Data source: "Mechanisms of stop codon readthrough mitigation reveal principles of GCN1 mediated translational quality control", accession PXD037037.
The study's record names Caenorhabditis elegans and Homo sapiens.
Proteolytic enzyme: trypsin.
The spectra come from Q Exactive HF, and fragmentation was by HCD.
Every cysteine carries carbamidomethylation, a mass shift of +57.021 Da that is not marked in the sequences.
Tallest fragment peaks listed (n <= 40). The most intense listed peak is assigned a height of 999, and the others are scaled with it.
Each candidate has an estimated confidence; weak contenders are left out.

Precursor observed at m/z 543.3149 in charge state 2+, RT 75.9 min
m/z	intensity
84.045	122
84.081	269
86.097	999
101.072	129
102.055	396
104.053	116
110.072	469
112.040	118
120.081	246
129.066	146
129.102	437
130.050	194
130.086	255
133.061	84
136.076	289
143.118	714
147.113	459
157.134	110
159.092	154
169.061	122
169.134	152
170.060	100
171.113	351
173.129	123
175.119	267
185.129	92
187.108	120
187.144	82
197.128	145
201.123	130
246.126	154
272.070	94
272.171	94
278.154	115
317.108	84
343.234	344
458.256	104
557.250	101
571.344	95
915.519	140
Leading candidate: AVSSGIIDPVK (prob. 99%)
Modified residues: none
Molecular formula: C48H84N12O16
Precursor error: +2.2 ppm
Matched intensity: 47%
Bond coverage: 4 of 10
Order not fixed by the main ion series: A1-V2, S3-I6, I7-D8, P9-V10
Interpreted peaks: 147.113: y1 +K | 343.234: y3 +PV | 571.344: y5 +ID | 915.519: y9 | 171.113: b2 +AV | 129.102: y1-H2O | 130.086: y1-NH3 | 143.118: a2 | 84.081: imm(K-NH3) | 86.097: imm(L/I)